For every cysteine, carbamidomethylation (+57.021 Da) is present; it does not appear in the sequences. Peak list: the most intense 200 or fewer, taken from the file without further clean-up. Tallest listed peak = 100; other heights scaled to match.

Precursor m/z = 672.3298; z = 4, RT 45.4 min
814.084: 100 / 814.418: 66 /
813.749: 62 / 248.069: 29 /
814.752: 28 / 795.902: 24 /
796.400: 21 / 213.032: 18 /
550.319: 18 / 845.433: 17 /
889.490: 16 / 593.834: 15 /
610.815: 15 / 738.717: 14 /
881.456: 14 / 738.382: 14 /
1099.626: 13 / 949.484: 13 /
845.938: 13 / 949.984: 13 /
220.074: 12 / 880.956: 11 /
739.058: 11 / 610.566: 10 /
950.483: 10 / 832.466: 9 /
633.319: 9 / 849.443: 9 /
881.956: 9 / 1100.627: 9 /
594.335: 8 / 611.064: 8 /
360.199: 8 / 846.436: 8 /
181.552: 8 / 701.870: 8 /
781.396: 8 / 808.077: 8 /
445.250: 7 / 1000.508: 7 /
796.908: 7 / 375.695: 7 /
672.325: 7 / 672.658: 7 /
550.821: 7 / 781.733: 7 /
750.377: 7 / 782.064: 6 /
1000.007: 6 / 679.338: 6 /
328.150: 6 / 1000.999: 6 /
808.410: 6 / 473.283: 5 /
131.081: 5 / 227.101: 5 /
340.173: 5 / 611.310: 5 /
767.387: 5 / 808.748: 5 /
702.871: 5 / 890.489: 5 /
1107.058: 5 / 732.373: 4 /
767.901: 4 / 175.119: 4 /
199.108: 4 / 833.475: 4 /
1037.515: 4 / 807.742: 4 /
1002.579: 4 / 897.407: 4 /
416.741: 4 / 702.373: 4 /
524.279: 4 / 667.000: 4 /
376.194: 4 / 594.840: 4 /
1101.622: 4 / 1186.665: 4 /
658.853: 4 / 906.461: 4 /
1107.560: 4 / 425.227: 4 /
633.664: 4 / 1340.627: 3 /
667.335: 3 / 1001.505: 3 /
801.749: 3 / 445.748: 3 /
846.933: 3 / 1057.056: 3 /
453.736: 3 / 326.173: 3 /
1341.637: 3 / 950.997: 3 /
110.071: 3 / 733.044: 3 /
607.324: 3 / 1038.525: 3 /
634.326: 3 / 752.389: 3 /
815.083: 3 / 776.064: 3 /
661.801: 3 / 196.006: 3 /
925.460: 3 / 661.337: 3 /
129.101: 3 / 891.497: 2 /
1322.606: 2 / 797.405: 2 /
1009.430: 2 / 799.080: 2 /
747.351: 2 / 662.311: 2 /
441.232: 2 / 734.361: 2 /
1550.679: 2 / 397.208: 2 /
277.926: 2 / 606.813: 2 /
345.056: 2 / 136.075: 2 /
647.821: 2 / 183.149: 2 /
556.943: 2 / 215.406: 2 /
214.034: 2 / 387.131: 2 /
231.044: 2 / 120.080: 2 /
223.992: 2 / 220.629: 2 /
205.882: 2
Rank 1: SCPETLTHAVGMSESPIGPKSTMLR
Chance of being right: 99%
Chemical formula: C112H188N32O38S3; Error: -0.9 ppm; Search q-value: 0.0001; From protein: Tensin-3 (TNS3, Q68CZ2); Position in protein: 887-911; Measured neutral mass: 2685.290 Da; Residues the ladder does not order: S1-C2, T5-L6, S13-E14, P19-K20, S21-L24
Annotation: y(23) 3+ isotope (814.084); y(23) 3+ 2nd isotope (814.418); y(23) 3+ (813.749); b(2) (248.069); y(23) 3+ 3rd isotope (814.752); y(15) 2+ (795.902); y(15) 2+ isotope (796.400); y(10) 2+ (550.319); y(16) 2+ (845.433); y(8) (889.490); y(11) 2+ (593.834); y(23) 4+ isotope (610.815); y(21) 3+ isotope (738.717); y(17) 2+ isotope (881.456); y(21) 3+ (738.382); y(10) (1099.626); y(18) 2+ (949.484); y(16) 2+ isotope (845.938); y(18) 2+ isotope (949.984); a(2) (220.074); y(17) 2+ (880.956); y(21) 3+ 2nd isotope (739.058); y(23) 4+ (610.566); y(18) 2+ 2nd isotope (950.483); y(7) (832.466); y(18) 3+ (633.319); y(17) 2+ 2nd isotope (881.956); y(10) isotope (1100.627); y(11) 2+ isotope (594.335); y(23) 4+ 2nd isotope (611.064); y(16) 2+ 2nd isotope (846.436); y(13) 2+ (701.870); y(22) 3+ (781.396); y(8) 2+ (445.250); y(19) 2+ isotope (1000.508); y(15) 2+ 2nd isotope (796.908); p 4+ (672.325); y(10) 2+ isotope (550.821); y(22) 3+ isotope (781.733); y(22) 3+ 2nd isotope (782.064); y(19) 2+ (1000.007); internal PETLTH (679.338); internal PET (328.150); internal PE (227.101); y(23) 4+ 3rd isotope (611.310); y(14) 2+ (767.387); y(13) 2+ 2nd isotope (702.871); y(8) isotope (890.489); y(21) 2+ (1107.058); y(1) (175.119); internal PE-CO (199.108); y(7) isotope (833.475); y(9) (1002.579); y(7) 2+ (416.741); y(13) 2+ isotope (702.373); y(19) 3+ (667.000); y(11) 2+ 2nd isotope (594.840); y(10) 2nd isotope (1101.622); y(11) (1186.665); y(21) 2+ isotope (1107.560); y(19) 3+ isotope (667.335); y(8) 2+ isotope (445.748); y(16) 2+ 3rd isotope (846.933); Imm-H (110.071); y(5) (607.324); y(8) 2nd isotope (891.497); y(15) 2+ 3rd isotope (797.405); internal PETL (441.232); internal CPE (387.131)

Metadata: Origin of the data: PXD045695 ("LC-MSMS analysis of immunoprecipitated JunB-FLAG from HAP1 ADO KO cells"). Species: Homo sapiens. The proteins underwent trypsin digestion. Setup: Orbitrap Eclipse, HCD.